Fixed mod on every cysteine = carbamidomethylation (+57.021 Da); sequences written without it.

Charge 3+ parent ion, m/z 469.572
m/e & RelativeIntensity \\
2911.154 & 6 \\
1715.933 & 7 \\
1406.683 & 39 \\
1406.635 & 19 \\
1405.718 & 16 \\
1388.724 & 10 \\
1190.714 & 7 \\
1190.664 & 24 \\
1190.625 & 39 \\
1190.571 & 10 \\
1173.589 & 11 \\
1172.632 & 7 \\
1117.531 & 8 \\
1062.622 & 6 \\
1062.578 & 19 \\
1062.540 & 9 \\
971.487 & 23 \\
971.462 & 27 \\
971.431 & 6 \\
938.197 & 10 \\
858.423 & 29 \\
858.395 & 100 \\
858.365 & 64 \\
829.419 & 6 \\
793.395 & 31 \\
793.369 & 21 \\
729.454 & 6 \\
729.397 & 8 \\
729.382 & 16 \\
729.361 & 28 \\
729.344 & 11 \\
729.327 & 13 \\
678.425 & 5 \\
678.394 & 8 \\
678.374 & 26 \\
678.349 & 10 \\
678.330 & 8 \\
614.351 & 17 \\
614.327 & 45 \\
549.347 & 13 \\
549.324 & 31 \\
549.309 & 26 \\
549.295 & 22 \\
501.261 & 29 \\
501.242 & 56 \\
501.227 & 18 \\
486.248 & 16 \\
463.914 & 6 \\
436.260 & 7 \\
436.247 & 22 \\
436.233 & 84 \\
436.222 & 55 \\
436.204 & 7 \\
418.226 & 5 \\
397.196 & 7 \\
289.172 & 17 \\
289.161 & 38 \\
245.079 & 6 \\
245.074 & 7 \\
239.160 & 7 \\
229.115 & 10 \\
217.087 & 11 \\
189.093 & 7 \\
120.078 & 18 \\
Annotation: 289.161 (y(3)), 436.233 (y(4)), 549.309 (y(5)), 678.349 (y(6)), 793.395 (y(7)), 397.196 (y(7)++), 501.242 (b(4)), 614.327 (b(5)), 729.361 (b(6)), 858.395 (b(7)), 971.487 (b(8)), 486.248 (b(8)++), 120.078 (immonium F)
Best hit: RSEQLDELFGGR
Probability: 0.99
Not ruled out: none in contention
Modified residues: none
Elemental formula: C59H95N19O21
Calculated monoisotopic mass: 1405.6950 Da
Matched intensity: 38%
Specificity: one end was not made by the enzyme

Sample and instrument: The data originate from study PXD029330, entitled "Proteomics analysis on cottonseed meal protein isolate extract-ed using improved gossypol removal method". Material from Gossypium hirsutum was analysed. The protein sample was treated with trypsin for digestion. Mass spectrometer: TripleTOF 6600.